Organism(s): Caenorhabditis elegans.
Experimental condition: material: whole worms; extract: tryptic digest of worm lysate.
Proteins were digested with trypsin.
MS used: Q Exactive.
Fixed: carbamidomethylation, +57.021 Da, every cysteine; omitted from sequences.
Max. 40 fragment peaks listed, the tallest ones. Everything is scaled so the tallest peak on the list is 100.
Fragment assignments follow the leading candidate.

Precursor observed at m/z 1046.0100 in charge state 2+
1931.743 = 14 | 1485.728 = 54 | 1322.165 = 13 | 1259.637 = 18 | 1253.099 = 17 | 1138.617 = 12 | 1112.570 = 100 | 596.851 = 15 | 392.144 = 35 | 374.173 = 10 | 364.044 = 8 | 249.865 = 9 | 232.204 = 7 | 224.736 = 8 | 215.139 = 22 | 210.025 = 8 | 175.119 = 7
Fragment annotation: 175.119 (y1 +R), 1112.570 (y10), 1259.637 (y11 +F), 1485.728 (y13 +PE), 215.139 (b2 +TL), 392.144 (int FED)
First choice: TLFEDPEFPATAASLYYR, 0.90
Modified residues: none | Formula: C98H139N21O30 | Calculated monoisotopic mass: 2089.9997 Da | Precursor mass error: +2.8 ppm | Explained intensity: 66% | Bond coverage: 5 of 17 | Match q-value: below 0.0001 | Source protein: Calpain clp-4 (clp-4, Q8IAA9) | Measured neutral mass: 2090.005 Da | Order not fixed by the main ion series: T1-L2, F3-D5, P6-E7, P9-Y17